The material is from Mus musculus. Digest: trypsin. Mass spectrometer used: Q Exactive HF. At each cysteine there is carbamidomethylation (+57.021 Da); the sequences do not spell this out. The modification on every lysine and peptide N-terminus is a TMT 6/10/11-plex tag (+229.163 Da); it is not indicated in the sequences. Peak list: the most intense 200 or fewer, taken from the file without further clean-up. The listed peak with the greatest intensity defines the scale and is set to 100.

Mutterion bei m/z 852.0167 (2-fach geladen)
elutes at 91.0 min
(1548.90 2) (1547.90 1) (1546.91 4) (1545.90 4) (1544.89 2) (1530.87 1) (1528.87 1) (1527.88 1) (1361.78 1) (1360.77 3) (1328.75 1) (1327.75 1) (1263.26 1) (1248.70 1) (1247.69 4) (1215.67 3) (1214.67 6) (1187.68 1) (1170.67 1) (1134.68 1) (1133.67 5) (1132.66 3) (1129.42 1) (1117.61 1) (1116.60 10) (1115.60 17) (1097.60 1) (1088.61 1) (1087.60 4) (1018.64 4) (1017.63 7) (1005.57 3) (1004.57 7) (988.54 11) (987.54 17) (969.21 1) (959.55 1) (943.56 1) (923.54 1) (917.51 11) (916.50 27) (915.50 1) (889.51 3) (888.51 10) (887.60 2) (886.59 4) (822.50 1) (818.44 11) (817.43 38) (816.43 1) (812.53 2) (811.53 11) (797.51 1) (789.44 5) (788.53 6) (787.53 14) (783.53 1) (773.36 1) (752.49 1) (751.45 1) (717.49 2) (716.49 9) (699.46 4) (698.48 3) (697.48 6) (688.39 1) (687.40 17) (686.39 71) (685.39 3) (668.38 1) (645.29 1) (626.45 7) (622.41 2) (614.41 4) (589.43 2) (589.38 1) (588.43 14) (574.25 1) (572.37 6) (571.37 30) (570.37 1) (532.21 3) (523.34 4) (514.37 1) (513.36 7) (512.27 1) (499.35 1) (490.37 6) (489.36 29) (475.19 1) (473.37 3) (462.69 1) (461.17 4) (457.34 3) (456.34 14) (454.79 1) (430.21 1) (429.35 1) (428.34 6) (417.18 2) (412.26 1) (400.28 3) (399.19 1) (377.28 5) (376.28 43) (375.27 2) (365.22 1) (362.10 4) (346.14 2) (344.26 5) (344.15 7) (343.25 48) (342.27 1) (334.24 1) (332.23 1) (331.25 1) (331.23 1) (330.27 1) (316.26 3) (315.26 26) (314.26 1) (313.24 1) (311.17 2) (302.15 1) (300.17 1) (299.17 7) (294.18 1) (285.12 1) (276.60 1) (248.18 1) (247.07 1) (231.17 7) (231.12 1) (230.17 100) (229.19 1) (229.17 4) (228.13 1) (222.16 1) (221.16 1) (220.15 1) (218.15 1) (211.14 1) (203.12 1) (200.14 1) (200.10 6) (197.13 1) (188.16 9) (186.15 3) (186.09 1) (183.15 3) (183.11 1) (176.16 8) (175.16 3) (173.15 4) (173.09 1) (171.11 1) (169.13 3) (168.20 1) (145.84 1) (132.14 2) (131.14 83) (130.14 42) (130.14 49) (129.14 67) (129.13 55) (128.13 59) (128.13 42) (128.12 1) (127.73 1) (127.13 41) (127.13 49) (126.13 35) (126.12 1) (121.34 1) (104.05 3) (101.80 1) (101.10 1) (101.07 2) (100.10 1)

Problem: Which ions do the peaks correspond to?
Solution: 230.17 = intact tag; 131.14 = reporter; 686.39 = b4; 129.14 = reporter; 128.13 = reporter; 129.13 = reporter; 127.13 = reporter; 130.14 = reporter; 343.25 = b1; 376.28 = y1; 128.13 = reporter; 130.14 = reporter; 127.13 = reporter; 817.43 = b5; 126.13 = reporter; 571.37 = b3; 489.36 = y2; 916.50 = b6; 315.26 = a1; 987.54 = b7; 687.40 = b4 isotope; 1115.60 = b8; 787.53 = y5; 588.43 = y3; 456.34 = b2; 818.44 = b5 isotope; 917.51 = b6 isotope; 988.54 = b7 isotope; 1116.60 = b8 isotope; 888.51 = a6; 716.49 = y4; 344.15 = int IDD; 1017.63 = y7; 231.17 = intact tag isotope; 299.17 = int VAQ; 200.10 = int AQ; 788.53 = y5 isotope; 490.37 = y2 isotope; 428.34 = a2; 1214.67 = b9; 572.37 = b3 isotope; 789.44 = a5; 344.26 = b1 isotope; 377.28 = y1 isotope; 886.59 = y6; 461.17 = int DDMV; 699.46 = y4-NH3; 1018.64 = y7 isotope; 1087.60 = a8; 362.10 = int DDM; 1247.69 = y9; 104.05 = Imm-M; 1360.77 = y10; 1132.66 = y8; 698.48 = y4-H2O; 889.51 = a6 isotope; 1215.67 = b9 isotope; 457.34 = b2 isotope; 316.26 = a1 isotope; 887.60 = y6 isotope; 589.43 = y3 isotope; 717.49 = y4 isotope; 101.07 = Imm-Q; 346.14 = int DMV; 132.14 = reporter isotope; 417.18 = int DMVA; 1328.75 = b10 isotope; 475.19 = int IDDM; 200.14 = int QV-CO; 1088.61 = a8 isotope; 231.12 = int MV; 429.35 = a2 isotope; 430.21 = int MVAQ; 126.12 = reporter; 1361.78 = y10 isotope; 1327.75 = b10; 228.13 = int QV; 959.55 = a7; 668.38 = b4-H2O; 1097.60 = b8-H2O; 171.11 = int VA; 247.07 = int DM; 128.12 = reporter; 1117.61 = b8 2nd isotope; 412.26 = int AQVL; 300.17 = int VAQ isotope; 203.12 = int MV-CO; 302.15 = int MVA

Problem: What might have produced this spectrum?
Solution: {"LIDDMVAQVLK": 0.99}

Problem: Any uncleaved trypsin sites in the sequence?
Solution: Missed cleavages: none.

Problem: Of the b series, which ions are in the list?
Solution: b1, b2, b3, b4, b5, b6, b7, b8, b9 and b10.

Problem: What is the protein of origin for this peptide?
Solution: Isocitrate dehydrogenase [NADP], mitochondrial (Idh2, P54071), residues 289 to 299.

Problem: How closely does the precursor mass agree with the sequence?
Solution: The theoretical m/z is 852.0125, which gives an error of +4.9 ppm.